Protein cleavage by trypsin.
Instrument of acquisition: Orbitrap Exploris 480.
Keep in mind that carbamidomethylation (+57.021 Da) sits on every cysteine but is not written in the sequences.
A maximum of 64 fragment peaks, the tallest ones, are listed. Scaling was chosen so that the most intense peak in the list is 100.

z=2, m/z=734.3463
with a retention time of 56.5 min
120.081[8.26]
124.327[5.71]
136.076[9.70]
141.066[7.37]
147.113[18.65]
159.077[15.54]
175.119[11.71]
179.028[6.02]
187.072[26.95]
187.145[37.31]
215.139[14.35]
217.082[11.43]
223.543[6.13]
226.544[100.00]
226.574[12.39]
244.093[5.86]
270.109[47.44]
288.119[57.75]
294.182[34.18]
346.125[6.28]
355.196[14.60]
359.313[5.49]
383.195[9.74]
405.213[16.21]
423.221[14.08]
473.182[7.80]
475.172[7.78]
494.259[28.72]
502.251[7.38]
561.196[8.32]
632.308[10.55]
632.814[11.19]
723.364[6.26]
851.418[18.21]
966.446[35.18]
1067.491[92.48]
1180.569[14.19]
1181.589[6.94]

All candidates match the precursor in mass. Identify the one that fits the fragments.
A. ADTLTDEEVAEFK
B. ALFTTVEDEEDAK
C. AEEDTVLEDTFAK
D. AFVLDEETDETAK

Candidate A, ADTLTDEEVAEFK. The counts of b and y ions that match are 11 for A, 1 for B, 1 for C and 1 for D.

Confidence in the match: 0.99
Assigned peaks: 120.081 (imm. F); 147.113 (y1); 159.077 (a2); 187.072 (b2); 187.145 (int. TL-CO); 215.139 (int. TL); 217.082 (int. DT); 270.109 (b3-H2O); 288.119 (b3); 294.182 (y2); 346.125 (int. TDE); 383.195 (b4-H2O); 405.213 (y3-H2O); 423.221 (y3); 494.259 (y4); 502.251 (b5); 632.308 (y11-H2O^2); 632.814 (y11-H2O^2 M+1); 851.418 (y7); 966.446 (y8); 1067.491 (y9); 1180.569 (y10)